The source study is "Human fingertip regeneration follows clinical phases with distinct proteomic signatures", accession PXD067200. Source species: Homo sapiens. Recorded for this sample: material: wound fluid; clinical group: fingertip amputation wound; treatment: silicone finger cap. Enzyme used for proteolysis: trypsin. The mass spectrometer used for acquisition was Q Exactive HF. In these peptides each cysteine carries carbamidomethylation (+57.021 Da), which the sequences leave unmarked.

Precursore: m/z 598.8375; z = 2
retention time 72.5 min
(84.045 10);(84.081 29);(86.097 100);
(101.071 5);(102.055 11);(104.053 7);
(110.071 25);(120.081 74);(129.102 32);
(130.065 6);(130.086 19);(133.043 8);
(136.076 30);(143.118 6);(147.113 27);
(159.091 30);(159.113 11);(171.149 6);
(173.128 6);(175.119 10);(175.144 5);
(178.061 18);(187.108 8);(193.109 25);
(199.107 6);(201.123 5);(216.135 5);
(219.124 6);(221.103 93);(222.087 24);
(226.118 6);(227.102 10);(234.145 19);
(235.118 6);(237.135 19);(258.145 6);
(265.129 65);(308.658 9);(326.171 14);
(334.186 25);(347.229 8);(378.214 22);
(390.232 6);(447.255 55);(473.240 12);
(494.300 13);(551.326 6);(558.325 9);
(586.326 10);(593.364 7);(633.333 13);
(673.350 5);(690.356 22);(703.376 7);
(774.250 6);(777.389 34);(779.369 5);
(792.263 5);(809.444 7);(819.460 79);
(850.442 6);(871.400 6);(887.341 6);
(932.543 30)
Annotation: 86.097 (immonium L/I) | 819.460 (y7+) | 120.081 (immonium F) | 265.129 (b2+) | 129.102 (y1-H2O+) | 932.543 (y8+) | 84.081 (immonium K-NH3) | 147.113 (y1+) | 110.071 (immonium H) | 378.214 (b3+) | 130.086 (y1-NH3+) | 234.145 (y2+) | 237.135 (a2+) | 326.171 (int. PEV) | 494.300 (y4+) | 473.240 (int. PEVF) | 102.055 (immonium E) | 586.326 (int. PEVFL) | 84.045 (immonium E-H2O) | 227.102 (int. PE) | 347.229 (y3+) | 703.376 (b6+) | 593.364 (y5+) | 199.107 (int. PE-CO) | 850.442 (b7+) | 173.128 (int. LS-CO) | 201.123 (int. LS) | 216.135 (y2-H2O+)
Peptide call: (+26.02)-THLPEVFLSK (0.75)
Neutral mass: 1195.660 Da